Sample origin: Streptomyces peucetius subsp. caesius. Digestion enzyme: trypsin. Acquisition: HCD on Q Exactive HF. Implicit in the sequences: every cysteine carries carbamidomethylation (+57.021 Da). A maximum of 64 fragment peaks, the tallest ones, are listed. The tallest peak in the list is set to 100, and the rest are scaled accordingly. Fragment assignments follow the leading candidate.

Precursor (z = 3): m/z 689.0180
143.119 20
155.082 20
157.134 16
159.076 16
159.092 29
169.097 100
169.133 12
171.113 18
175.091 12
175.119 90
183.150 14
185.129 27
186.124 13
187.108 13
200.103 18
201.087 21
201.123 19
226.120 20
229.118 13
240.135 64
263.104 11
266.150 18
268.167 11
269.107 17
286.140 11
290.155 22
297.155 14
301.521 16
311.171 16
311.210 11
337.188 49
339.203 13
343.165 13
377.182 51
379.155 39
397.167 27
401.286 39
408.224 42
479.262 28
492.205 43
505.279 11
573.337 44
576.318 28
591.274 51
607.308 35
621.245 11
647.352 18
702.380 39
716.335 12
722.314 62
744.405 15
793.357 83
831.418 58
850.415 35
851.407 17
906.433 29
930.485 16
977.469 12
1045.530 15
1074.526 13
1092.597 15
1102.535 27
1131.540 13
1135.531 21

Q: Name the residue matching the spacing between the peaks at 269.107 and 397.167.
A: Observed 128.060, residue mass 128.059, matched to glutamine (Q).

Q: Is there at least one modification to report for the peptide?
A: No reportable modification.

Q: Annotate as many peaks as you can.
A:
mz,ion
159.092,imm(W)
175.119,y1
269.107,b2
286.140,int. LGD
339.203,int. QPI
343.165,int. GLGD
379.155,b3-H2O
397.167,b3
401.286,y3
573.337,y5
607.308,b5
702.380,y6
831.418,y7
850.415,b7
930.485,y8
1045.530,y9
1102.535,y10
1135.531,b10

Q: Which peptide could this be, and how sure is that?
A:
- HMQPIWGLGDVEEGDLIR [90%]

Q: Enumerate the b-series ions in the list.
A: b2, b3, b5, b7 and b10.

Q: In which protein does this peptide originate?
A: Probable M18 family aminopeptidase 2 (apeB, A0ABY6IBN5), residues 175 to 192.

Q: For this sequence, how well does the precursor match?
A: Theoretical m/z 689.0106; mass error +10.8 ppm.

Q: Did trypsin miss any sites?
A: No site was missed.